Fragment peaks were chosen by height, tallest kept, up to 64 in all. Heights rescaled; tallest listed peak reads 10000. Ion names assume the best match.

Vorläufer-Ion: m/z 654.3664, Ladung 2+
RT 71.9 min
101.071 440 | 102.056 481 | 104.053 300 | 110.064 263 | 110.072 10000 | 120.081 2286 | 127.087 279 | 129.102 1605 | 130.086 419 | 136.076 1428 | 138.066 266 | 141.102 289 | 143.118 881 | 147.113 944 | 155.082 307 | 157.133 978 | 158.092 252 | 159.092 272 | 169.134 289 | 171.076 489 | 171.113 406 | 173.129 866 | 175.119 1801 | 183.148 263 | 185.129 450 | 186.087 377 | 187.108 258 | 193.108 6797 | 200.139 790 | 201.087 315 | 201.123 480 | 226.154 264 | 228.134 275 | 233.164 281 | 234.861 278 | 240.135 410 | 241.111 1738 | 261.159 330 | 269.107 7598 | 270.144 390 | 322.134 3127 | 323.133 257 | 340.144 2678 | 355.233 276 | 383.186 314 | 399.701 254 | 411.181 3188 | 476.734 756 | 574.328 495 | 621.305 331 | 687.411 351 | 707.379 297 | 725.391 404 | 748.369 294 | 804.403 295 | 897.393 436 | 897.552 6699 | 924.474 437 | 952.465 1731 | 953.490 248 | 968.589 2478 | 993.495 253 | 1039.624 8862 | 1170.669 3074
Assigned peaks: 175.119 (y1+ +R), 574.328 (y5+), 687.411 (y6+ +I), 897.552 (y8+ +PL), 968.589 (y9+ +A), 1039.624 (y10+ +A), 1170.669 (y11+ +M), 269.107 (b2+ +HM), 340.144 (b3+ +A), 411.181 (b4+ +A), 158.092 (y1-NH3+), 322.134 (b3-H2O+), 241.111 (a2+), 383.186 (a4+), 143.118 (int. IG-CO), 171.113 (int. IG), 186.087 (int. GQ), 240.135 (int. AAP), 101.071 (Imm-Q), 104.053 (Imm-M), 110.072 (Imm-H)
Ranking:
- HMAAPLIGQLTR [very strong]
Monoisotopic mass: 1306.7180 Da | Mass error: +0.2 ppm | Bond coverage: 7 of 11 | From protein: Laminin subunit alpha-2 (LAMA2, P24043) | Protein positions: 1290-1301 | Species: Homo sapiens | Neutral mass: 1306.718 Da

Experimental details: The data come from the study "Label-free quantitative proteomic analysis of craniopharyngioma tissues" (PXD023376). Source organism: Homo sapiens. Conditions of this sample: material: tumor tissue; clinical group: papillary craniopharyngioma. The sample was digested using trypsin. The peptide ions were fragmented by HCD; the mass spectrometer was Q Exactive Plus.